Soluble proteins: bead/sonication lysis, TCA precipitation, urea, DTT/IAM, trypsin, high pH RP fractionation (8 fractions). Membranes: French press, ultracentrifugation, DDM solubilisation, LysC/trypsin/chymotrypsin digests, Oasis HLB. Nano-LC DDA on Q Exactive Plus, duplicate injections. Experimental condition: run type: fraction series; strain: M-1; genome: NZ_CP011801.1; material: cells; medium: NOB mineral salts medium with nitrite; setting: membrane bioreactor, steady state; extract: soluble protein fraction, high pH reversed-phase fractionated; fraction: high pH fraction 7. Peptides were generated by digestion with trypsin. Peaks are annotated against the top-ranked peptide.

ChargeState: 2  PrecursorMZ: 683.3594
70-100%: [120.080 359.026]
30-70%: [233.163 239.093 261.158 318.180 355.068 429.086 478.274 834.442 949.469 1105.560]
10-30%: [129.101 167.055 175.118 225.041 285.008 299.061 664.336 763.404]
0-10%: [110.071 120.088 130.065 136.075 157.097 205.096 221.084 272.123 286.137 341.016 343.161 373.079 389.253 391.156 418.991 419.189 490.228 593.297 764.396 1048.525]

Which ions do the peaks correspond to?
y1 +R (175.118); y4 +FGV (478.274); y5 +D (593.297); y6 +A (664.336); y7 +V (763.404); y8 +A (834.442); y9 +D (949.469); y11 +GV (1105.560); b2 +LF (261.158); b3 +G (318.180); a2 (233.163); int(GV-CO) (129.101); int(GV) (157.097); int(FG) (205.096); int(GVD) (272.123); int(VDA) (286.137); int(GVDA) (343.161); int(ADFG) (391.156); int(FGVD) (419.189); Imm-F (120.080)

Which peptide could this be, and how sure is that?
  LFGVDAVADFGVR (99%)

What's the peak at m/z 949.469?
You are looking at y9 at m/z 949.469, which corresponds to the last 9 residues (DAVADFGVR), charge 1+.

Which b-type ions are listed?
b2 and b3.

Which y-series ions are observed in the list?
y1, y4, y5, y6, y7, y8, y9 and y11.